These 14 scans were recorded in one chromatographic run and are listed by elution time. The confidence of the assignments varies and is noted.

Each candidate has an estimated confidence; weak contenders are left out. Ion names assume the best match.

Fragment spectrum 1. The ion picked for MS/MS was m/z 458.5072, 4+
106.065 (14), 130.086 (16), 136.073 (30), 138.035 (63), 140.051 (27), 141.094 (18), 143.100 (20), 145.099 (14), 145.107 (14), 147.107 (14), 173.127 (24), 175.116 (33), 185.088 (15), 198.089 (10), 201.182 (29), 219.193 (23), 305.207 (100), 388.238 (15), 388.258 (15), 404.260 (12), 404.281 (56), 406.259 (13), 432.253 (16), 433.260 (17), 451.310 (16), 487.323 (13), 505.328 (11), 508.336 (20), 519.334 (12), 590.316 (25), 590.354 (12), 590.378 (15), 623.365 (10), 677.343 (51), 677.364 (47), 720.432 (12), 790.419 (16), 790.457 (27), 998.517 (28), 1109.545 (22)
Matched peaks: no assignments
Peptide call: no confident match

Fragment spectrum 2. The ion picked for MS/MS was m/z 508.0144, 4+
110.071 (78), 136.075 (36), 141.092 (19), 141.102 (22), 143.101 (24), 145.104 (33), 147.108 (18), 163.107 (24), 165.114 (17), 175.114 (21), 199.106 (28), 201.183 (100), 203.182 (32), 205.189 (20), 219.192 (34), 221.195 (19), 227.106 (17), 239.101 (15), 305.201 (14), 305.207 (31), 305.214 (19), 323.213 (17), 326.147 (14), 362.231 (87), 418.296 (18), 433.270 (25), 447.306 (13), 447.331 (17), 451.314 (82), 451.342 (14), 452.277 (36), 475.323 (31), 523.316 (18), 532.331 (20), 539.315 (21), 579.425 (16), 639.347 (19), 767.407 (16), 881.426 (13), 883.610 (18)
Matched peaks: no assignments
Peptide call: unidentified

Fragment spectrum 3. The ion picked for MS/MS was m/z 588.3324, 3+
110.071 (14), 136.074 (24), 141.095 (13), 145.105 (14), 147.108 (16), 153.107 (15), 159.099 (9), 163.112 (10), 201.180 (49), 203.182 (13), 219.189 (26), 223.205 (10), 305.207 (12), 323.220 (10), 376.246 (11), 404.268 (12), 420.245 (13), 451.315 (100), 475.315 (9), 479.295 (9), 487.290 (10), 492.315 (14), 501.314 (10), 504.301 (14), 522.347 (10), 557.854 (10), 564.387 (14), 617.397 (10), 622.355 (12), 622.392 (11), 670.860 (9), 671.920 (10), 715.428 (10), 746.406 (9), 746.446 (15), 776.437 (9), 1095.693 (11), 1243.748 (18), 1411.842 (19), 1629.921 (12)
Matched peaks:
* 451.315 = y_1
* 136.074 = imm(Y)
* 746.446 = b_4
* 504.301 = b_2
* 376.246 = b_1
* 617.397 = b_3
* 487.290 = b_2-NH3
Peptide call: (itraq8)-AQLEYQFQK(itraq8)
Estimated confidence: 0.55

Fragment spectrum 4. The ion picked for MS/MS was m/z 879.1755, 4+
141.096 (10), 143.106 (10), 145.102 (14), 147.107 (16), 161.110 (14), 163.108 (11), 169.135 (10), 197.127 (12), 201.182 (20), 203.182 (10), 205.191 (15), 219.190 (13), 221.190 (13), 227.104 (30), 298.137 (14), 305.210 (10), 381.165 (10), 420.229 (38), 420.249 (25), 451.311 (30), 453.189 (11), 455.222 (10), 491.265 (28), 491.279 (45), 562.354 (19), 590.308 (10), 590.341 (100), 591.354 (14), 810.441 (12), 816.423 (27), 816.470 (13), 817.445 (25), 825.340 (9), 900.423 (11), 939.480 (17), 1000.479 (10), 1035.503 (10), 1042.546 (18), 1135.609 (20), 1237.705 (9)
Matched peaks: no assignments
Peptide call: not identified

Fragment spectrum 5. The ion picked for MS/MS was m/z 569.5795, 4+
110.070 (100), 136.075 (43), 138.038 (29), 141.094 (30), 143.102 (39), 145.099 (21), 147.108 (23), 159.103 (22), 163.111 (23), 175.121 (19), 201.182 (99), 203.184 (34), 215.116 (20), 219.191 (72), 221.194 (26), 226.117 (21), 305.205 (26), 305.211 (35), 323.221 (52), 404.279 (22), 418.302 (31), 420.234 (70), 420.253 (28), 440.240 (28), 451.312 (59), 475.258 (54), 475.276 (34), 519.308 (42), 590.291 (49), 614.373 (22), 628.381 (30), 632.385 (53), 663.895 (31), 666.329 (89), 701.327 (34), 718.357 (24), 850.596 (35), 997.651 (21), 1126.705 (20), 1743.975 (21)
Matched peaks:
* 110.070 = imm(H)
* 666.329 = y_5
* 475.258 = y_8++
* 305.211 = intact tag
* 850.596 = b_2
* 663.895 = b_6++
* 418.302 = b_1
* 628.381 = b_5++
* 440.240 = y_3
* 997.651 = b_3
* 1126.705 = b_4
* 175.121 = y_1
Peptide call: (itraq8)-LK(itraq8)FEEAIAVPEHQR
Estimated confidence: 0.95
Modifications: an iTRAQ 8-plex tag on the N-terminus and an iTRAQ 8-plex tag on K2

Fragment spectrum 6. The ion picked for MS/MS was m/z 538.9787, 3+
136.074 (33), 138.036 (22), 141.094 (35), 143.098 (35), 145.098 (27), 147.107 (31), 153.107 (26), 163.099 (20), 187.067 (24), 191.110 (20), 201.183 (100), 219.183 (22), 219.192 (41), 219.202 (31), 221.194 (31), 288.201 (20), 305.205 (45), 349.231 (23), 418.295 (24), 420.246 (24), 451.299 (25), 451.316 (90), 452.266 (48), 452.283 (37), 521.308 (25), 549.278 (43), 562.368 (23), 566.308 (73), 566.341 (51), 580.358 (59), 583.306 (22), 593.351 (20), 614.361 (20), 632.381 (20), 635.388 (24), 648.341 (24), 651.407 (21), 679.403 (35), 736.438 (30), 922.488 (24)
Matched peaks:
* 451.316 = y_1
* 580.358 = y_2
* 452.283 = b_1
* 679.403 = b_3
* 922.488 = b_6
* 651.407 = a_3
Peptide call: (itraq8)-FNLGEGLEK(itraq8)
Estimated confidence: 0.90
Modifications: an iTRAQ 8-plex tag on the N-terminus and an iTRAQ 8-plex tag on K9
Species: Arachis hypogaea

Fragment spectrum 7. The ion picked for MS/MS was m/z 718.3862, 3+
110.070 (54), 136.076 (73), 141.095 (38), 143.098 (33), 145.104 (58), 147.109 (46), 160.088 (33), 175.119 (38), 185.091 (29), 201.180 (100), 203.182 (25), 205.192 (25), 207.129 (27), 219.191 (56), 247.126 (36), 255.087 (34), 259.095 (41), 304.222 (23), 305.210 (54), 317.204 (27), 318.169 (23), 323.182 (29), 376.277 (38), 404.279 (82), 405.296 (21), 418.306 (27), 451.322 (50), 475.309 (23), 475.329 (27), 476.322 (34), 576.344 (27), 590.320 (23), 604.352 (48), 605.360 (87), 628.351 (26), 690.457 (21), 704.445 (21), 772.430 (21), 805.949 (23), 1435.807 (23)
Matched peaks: no assignments
Peptide call: unidentified

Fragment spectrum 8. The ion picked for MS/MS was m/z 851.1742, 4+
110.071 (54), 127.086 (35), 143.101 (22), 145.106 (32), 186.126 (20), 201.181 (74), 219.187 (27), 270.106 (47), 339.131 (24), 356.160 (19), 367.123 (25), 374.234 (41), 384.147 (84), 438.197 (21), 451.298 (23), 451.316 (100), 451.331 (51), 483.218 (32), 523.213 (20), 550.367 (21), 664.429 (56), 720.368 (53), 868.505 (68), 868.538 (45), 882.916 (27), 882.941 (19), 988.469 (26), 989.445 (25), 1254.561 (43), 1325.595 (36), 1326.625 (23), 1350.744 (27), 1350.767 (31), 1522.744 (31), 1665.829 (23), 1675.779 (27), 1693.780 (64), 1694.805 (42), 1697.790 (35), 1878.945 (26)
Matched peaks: no assignments
Peptide call: unknown

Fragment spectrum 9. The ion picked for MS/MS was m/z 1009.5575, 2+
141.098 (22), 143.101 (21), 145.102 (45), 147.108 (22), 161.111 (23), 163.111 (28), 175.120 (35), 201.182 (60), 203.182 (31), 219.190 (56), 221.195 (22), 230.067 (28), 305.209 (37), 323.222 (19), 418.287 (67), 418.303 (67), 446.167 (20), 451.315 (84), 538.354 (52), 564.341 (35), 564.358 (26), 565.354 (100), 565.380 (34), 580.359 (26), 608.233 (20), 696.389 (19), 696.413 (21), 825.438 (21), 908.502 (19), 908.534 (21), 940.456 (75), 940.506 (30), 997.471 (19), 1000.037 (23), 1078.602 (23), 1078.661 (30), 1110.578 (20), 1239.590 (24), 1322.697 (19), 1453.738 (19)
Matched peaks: no assignments
Peptide call: unassigned

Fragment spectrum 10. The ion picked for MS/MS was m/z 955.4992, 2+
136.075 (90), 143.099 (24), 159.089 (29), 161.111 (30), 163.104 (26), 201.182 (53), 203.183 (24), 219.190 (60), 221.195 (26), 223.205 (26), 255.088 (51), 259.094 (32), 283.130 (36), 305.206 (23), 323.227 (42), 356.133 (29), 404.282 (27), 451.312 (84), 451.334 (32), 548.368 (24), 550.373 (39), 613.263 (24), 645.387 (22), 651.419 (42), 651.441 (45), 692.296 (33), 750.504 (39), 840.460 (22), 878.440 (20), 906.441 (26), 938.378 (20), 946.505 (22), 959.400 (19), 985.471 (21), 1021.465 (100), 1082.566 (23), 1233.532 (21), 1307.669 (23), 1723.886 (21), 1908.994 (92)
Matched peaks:
* 451.312 = y_1
* 404.282 = b_1
* 548.368 = y_2
* 946.505 = b_7
Peptide call: (itraq8)-VDAGIADDDEGPK(itraq8)
Estimated confidence: 0.45

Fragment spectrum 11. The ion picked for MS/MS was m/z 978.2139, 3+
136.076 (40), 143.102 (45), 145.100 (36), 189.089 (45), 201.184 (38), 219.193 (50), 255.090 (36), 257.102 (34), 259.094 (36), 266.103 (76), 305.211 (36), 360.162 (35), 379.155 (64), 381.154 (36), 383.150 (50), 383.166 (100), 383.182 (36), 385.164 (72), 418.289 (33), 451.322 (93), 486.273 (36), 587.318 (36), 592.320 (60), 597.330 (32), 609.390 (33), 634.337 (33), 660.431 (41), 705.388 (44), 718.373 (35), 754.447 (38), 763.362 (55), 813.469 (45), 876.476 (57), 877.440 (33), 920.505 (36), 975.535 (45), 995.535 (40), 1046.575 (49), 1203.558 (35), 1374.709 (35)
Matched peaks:
* 451.322 = y_1
* 592.320 = b_3
* 813.469 = y_5
* 920.505 = b_6
* 1374.709 = b_11-H2O
* 609.390 = y_3
Peptide call: (itraq8)-ASEISQSQSAVIGPFTVLGFGTK(itraq8)
Estimated confidence: 0.60

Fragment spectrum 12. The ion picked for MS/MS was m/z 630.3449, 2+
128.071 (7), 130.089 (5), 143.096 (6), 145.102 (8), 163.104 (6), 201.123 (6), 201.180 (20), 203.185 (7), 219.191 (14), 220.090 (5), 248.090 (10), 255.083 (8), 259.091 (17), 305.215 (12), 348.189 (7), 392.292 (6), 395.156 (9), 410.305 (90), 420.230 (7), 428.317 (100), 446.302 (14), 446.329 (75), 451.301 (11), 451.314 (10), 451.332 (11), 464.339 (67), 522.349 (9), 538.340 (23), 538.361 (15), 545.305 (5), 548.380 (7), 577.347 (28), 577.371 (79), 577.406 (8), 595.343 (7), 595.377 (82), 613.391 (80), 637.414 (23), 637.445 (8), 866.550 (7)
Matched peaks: no assignments
Peptide call: unassigned

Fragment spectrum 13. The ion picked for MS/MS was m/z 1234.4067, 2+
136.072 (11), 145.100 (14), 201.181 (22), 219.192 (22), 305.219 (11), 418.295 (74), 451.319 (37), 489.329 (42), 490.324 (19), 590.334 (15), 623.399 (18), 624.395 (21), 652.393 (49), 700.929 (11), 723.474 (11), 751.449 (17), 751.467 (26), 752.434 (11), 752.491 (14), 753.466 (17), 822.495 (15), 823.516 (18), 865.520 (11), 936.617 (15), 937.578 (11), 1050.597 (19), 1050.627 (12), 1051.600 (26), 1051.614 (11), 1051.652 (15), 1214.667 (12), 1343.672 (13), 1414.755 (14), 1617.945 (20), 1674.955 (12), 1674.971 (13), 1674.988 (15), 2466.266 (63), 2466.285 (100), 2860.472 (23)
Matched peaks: no assignments
Peptide call: no peptide assigned

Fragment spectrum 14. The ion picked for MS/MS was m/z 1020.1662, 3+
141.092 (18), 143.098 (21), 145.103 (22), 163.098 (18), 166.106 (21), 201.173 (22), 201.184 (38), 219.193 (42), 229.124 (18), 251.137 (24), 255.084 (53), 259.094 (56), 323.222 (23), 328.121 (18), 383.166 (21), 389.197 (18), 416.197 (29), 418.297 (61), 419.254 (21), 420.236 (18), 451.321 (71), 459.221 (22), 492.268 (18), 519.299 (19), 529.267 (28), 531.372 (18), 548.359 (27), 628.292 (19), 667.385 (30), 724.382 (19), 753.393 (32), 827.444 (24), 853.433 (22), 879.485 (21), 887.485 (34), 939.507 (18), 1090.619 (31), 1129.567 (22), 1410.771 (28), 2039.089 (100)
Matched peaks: no assignments
Peptide call: no peptide assigned

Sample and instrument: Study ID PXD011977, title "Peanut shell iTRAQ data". Species: Arachis hypogaea. Sample conditions: run type: fraction series; material: shell; extract: high-pH reversed-phase peptide fraction; itraq channels: mixed treatment conditions. Protein cleavage by trypsin. Instrument: TripleTOF 5600.